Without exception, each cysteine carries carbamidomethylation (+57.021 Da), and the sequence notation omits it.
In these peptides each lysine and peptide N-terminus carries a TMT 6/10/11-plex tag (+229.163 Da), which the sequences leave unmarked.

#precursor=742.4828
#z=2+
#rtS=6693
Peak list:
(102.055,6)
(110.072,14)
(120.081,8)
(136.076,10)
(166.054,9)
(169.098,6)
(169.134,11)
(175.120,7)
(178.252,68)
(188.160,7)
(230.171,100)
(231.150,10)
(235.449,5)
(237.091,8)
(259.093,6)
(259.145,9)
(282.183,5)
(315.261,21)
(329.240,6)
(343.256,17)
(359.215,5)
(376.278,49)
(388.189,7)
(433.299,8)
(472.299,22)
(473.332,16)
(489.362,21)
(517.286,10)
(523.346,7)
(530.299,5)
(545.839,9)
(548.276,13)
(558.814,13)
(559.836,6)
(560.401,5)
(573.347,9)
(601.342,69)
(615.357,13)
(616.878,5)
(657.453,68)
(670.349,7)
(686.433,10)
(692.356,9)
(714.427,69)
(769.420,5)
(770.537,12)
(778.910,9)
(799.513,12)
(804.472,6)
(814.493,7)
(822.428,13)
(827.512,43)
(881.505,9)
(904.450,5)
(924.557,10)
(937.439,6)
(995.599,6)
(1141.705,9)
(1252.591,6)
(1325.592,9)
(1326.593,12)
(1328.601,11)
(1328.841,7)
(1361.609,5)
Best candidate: IEELLPAIK
P(correct): 99%
Alternative assignments: none in contention
Elemental formula: C64[13C]8H124N12[15N]2O18 | Calculated monoisotopic mass: 1482.9427 Da | Precursor mass error: +5.6 ppm | Protein: histidine kinase (Dhaf_0197, B8FZI2) | Location: 40-48 | Observed mass: 1482.951 Da | Residues whose order the peaks leave open: none
Peak labels:
376.278	y1
489.362	y2
560.401	y3
657.453	y4
770.537	y5
1141.705	y8
343.256	b1
472.299	b2
601.342	b3
714.427	b4
827.512	b5
924.557	b6
995.599	b7
315.261	a1
573.347	a3
686.433	a4
799.513	a5
169.098	internal PA
259.093	internal EE
282.183	internal LPA
102.055	Imm-E
230.171	cleaved tag

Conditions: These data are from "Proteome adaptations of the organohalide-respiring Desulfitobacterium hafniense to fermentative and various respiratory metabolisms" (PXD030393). The analysed material came from Desulfitobacterium hafniense DCB-2. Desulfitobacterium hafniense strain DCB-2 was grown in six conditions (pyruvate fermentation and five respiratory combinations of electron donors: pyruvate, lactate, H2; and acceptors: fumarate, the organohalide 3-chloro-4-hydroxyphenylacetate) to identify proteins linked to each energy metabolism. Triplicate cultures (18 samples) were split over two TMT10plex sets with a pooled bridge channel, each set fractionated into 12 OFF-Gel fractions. Conditions of this sample: strain: DCB-2; material: cells; extract: OFF-Gel peptide fraction; fraction: 02. Protease used: trypsin. Fragmentation was carried out by HCD, with Orbitrap Fusion Lumos as the instrument.